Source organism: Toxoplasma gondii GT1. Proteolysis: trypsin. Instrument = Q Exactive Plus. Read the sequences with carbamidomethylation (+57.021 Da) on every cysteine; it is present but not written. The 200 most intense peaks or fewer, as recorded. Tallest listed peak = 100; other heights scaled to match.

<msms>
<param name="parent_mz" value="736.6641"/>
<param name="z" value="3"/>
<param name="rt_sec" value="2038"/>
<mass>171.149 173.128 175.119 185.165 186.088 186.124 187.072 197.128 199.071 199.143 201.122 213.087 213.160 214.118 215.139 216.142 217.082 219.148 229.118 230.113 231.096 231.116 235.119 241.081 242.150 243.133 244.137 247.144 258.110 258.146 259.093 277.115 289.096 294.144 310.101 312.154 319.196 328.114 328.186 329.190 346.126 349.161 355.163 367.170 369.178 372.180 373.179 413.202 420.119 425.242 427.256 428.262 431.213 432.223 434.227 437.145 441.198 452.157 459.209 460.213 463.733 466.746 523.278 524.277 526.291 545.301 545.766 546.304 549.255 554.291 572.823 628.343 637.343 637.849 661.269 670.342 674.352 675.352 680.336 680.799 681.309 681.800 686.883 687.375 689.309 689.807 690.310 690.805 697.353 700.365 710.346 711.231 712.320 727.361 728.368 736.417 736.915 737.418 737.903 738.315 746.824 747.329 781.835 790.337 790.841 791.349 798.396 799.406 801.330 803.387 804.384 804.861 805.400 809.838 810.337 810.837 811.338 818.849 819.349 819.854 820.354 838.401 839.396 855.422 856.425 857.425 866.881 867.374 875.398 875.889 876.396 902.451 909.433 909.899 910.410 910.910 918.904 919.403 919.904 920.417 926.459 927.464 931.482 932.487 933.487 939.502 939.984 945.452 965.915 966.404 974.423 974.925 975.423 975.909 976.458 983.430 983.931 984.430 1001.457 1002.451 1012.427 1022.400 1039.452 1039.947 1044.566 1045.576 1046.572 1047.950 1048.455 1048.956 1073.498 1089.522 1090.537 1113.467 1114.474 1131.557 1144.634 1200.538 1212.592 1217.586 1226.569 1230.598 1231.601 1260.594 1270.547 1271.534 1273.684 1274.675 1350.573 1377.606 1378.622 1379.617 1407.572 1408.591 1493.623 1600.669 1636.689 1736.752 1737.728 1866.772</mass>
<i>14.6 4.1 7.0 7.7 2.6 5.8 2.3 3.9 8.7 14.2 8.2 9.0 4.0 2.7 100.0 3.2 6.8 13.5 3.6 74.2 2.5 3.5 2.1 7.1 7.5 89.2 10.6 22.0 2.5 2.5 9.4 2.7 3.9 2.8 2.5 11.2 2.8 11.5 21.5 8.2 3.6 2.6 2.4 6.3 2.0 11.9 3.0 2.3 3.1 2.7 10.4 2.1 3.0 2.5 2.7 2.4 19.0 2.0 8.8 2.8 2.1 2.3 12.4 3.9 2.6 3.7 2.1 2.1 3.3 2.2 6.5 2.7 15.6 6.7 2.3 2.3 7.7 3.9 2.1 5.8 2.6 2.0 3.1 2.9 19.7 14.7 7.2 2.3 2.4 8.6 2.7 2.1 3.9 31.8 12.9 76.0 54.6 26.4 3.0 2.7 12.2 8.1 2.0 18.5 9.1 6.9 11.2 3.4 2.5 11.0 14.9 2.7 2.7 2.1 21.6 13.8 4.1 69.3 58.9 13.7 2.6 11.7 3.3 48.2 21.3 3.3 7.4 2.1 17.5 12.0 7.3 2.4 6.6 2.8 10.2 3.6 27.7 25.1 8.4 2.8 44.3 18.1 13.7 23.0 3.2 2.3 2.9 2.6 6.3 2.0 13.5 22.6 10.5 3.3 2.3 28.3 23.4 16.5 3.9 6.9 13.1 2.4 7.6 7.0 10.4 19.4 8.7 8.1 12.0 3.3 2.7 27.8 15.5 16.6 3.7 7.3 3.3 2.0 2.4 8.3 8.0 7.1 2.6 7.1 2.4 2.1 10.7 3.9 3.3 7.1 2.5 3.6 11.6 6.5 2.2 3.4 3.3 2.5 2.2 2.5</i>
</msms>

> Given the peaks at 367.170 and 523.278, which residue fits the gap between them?
That is a gap of 156.108, so it matches arginine (R) (residue mass 156.101).

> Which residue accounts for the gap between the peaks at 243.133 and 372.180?
A difference of 129.047 is observed; it matches glutamate (E), residue mass 129.043.

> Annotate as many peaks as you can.
y2 230.113 | y3 367.170 | y4 523.278 | y5 670.342 | y6 727.361 | y7 798.396 | y8 855.422 | y9 926.459 | y9++ 463.733 | y10 1089.522 | y11 1217.586 | y12 1377.606 | y12++ 689.309 | y13++ 746.824 | y14++ 790.337 | y15 1636.689 | y15++ 818.849 | y16++ 875.398 | y17++ 918.904 | y18++ 983.430 | y19++ 1047.950 | b2 243.133 | b3 372.180 | b4 459.209 | y2-NH3 213.087 | y3-H2O 349.161 | y8-NH3 838.401 | y9-NH3 909.433 | y12-NH3++ 680.799 | y13-NH3++ 738.315 | y14-NH3++ 781.835 | y15-H2O++ 809.838 | y15-NH3++ 810.337 | y16-NH3++ 866.881 | y17-H2O++ 909.899 | y18-H2O++ 974.423 | y18-NH3++ 974.925 | b4-H2O 441.198 | a2 215.139 | a4 431.213 | internal SL-CO 173.128 | internal GAG 186.088 | internal ES-H2O 199.071 | internal SL 201.122 | internal ES 217.082 | internal EE-CO 231.096 | internal HP 235.119 | internal EE-H2O 241.081 | internal SLG 258.146 | internal EE 259.093 | internal CQ 289.096 | internal EES-H2O 328.114 | internal EES 346.126 | internal GSDC 420.119 | internal CQY 452.157 | a2 M+1 216.142 | y2 M+1 231.116 | b2 M+1 244.137 | b3 M+1 373.179 | b4 M+1 460.213 | y4 M+1 524.277 | y12++ M+1 689.807 | y12++ M+2 690.310 | y12++ M+3 690.805 | y6 M+1 728.368 | y13++ M+1 747.329 | y14++ M+1 790.841 | y14++ M+2 791.349 | y7 M+1 799.406 | y15-NH3++ M+1 810.837 | y15-NH3++ M+2 811.338 | y15++ M+1 819.349 | y15++ M+2 819.854 | y15++ M+3 820.354 | y8 M+1 856.425 | y8 M+2 857.425 | y17++ M+1 919.403 | y17++ M+2 919.904 | y9 M+1 927.464 | y18-NH3++ M+1 975.423 | y18++ M+1 983.931 | y18++ M+2 984.430 | y19++ M+1 1048.455 | y19++ M+2 1048.956

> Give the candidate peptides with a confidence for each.
1) IEESLGSDCQYAGAGFRHPN	very strong, 99%
Likely co-fragmented peptide: VVEVLKEEIQER, charge 2, m/z 735.91; its peaks: y1 175.119 | b2 199.143 | b3 328.186 | b4 427.256 | y3 432.223 | y4 545.301 | y6 803.387 | y7 931.482 | y8 1044.566